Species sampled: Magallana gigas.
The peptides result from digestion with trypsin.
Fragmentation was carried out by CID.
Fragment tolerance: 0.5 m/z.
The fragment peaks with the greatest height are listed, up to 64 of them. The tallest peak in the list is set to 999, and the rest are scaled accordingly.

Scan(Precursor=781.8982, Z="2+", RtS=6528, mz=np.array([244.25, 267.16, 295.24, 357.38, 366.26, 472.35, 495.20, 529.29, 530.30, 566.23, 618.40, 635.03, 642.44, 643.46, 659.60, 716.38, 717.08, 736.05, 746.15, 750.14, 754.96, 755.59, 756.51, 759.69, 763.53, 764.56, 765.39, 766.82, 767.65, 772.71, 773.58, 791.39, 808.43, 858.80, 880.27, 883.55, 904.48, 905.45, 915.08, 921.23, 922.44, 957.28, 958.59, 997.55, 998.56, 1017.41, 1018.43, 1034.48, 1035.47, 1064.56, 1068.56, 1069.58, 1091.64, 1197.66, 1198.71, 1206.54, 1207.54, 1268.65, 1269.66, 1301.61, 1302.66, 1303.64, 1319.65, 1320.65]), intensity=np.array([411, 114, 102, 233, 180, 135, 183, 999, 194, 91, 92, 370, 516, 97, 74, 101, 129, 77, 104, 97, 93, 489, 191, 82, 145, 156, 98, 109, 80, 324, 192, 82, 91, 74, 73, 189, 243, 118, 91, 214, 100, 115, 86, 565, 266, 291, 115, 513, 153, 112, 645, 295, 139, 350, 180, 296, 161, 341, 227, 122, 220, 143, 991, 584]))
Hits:
#1 MYAEANQLLGDIPK: firm
Mods: none
Chemical formula: C69H111N17O22S
Calculated monoisotopic mass: 1561.7810 Da
Intensity explained: 83%
Bond coverage: 12 of 13
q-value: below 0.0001
Order not shown by the fragments: P13-K14
Ion assignments: [(244.25, "y2"), (357.38, "y3"), (472.35, "y4"), (529.29, "y5"), (642.44, "y6"), (755.59, "y7"), (883.55, "y8"), (997.55, "y9"), (1068.56, "y10"), (1197.66, "y11"), (1268.65, "y12"), (635.03, "y12++"), (716.38, "y13++"), (295.24, "b2"), (366.26, "b3"), (495.20, "b4"), (566.23, "b5"), (808.43, "b7"), (1034.48, "b9"), (1091.64, "b10"), (1206.54, "b11"), (1319.65, "b12"), (791.39, "b7-NH3"), (904.48, "b8-NH3"), (1017.41, "b9-NH3"), (1301.61, "b12-H2O"), (1302.66, "b12-NH3"), (267.16, "a2"), (772.71, "parent-H2O++"), (530.30, "y5 iso1"), (643.46, "y6 iso1"), (756.51, "y7 iso1"), (905.45, "b8-NH3 iso1"), (998.56, "y9 iso1"), (1018.43, "b9-NH3 iso1"), (1035.47, "b9 iso1"), (1069.58, "y10 iso1"), (1198.71, "y11 iso1"), (1207.54, "b11 iso1"), (1269.66, "y12 iso1"), (1303.64, "b12-NH3 iso1"), (1320.65, "b12 iso1")]